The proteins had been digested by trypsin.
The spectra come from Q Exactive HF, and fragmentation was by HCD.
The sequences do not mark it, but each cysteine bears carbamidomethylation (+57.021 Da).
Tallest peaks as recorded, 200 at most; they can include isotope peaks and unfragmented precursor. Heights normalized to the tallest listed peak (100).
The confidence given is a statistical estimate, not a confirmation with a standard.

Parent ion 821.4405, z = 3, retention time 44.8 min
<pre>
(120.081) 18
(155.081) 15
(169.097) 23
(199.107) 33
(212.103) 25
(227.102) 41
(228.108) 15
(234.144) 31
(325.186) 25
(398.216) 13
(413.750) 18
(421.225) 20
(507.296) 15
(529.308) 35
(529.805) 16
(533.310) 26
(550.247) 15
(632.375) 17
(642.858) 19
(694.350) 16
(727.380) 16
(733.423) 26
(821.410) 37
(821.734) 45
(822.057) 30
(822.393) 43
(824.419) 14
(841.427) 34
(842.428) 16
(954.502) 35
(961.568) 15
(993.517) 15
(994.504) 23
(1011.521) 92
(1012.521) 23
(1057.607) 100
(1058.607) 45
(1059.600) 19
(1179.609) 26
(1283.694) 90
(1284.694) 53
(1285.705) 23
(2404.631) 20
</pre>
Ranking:
1. FLHTLDNLGPAPEPNLTVLWSK (confidence 99%)
Mods: none | Error: -0.4 ppm | Share of listed intensity explained: 76% | Bonds covered: 11 of 21 | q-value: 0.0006 | Stretches of unproven order: F1-H3, T4-D6, P10-A11, P12-E13, P14-L16, L19-W20, S21-K22
Fragment annotation: imm F at 120.081, int GP at 155.081, int PA at 169.097, int PE-CO at 199.107, int PN at 212.103, int PE at 227.102, int PE iso1 at 228.108, y2 at 234.144, int PNL at 325.186, b3 at 398.216, y9²⁺ at 529.308, y9²⁺ iso1 at 529.805, y4 at 533.310, y5 at 632.375, b13-H2O²⁺ at 694.350, b6 at 727.380, y6 at 733.423, b7 at 841.427, b7 iso1 at 842.428, b8 at 954.502, b9-H2O at 993.517, b9-NH3 at 994.504, b9 at 1011.521, b9 iso1 at 1012.521, y9 at 1057.607, y9 iso1 at 1058.607, b11 at 1179.609, y11 at 1283.694, y11 iso1 at 1284.694, y11 iso2 at 1285.705